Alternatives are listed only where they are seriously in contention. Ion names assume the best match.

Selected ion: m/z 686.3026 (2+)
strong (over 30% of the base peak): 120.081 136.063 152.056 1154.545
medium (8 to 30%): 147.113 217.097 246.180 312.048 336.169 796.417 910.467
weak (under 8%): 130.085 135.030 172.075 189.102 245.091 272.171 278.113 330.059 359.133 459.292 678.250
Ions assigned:
147.11	y1 +K
246.18	y2 +V
459.29	y4 +NV
796.42	y7 +SSY
910.47	y8 +N
130.09	y1-NH3
217.10	b2-H3PO4
278.11	int(YN)
120.08	immonium F
Peptide: FS[Phospho]FNSSYNVVK (prob. 99%)
Mods: phosphorylation on S2
Molecular formula: C60H87N14O21P
Monoisotopic mass: 1370.5908 Da
Share of listed intensity explained: 49%
Bonds covered: 5 of 10
Source protein: Swi5-dependent recombination DNA repair protein 1 homolog (SFR1, Q86XK3)
Protein positions: 60-70

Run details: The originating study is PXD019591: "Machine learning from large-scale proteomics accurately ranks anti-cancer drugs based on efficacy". Species: Homo sapiens. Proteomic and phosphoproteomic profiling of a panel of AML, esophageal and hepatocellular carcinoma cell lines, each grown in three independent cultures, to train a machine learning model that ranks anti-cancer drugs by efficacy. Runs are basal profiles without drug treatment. Experimental condition: material: cancer cell line. Digested with trypsin. Instrument for these spectra: Q Exactive Plus.